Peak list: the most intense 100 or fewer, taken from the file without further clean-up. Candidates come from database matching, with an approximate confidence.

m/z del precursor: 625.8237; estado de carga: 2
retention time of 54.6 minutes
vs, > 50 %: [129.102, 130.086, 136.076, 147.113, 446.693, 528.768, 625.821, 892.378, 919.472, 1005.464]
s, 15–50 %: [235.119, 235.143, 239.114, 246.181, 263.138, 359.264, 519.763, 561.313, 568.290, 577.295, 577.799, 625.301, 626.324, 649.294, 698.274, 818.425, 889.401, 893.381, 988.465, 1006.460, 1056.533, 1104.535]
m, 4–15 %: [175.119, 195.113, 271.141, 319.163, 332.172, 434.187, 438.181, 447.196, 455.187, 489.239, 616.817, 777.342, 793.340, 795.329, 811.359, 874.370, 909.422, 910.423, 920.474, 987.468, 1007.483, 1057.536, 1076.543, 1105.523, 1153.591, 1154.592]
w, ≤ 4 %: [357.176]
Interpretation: PPHTTDQDLVK - 0.99
Mods: none
Monoisotopic mass: 1249.6303 Da
Precursor error: +2.1 ppm
Matched intensity: 78%
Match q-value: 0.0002
Species: Homo sapiens
Peaks accounted for:
prec(2+) 625.821
y1 147.113
b8 892.378
y1-NH3 130.086
y1-H2O 129.102
b9 1005.464
b8(2+) 446.693
y8 919.472
y9(2+) 528.768
PH internal 235.119
prec(2+) M+1 626.324
y9-H2O(2+) 519.763
y10(2+) 577.295
y2 246.181
y10-H2O(2+) 568.290
b8 M+1 893.381
y9 1056.533
b10 1104.535
b6 649.294
b9 M+1 1006.460
y10(2+) M+1 577.799
y3 359.264
HT internal 239.114
y7 818.425
y10 1153.591
b2 195.113
prec-H2O(2+) 616.817
y8 M+1 920.474
y9 M+1 1057.536
b8-H2O 874.370
b8(2+) M+1 447.196
HTTD internal 455.187
b8-NH3(2+) 438.181
y10 M+1 1154.592
a10 1076.543
b3 332.172
QDL internal 357.176

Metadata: The analysed material came from Homo sapiens. The sample: strain: MDA-MB-231; material: cell lysate; extract: RNA pull-down with biotinylated antisense probe, on-bead tryptic digest. The enzyme used for digestion was trypsin. The peptide ions were fragmented by HCD; the mass spectrometer was Orbitrap Exploris 480.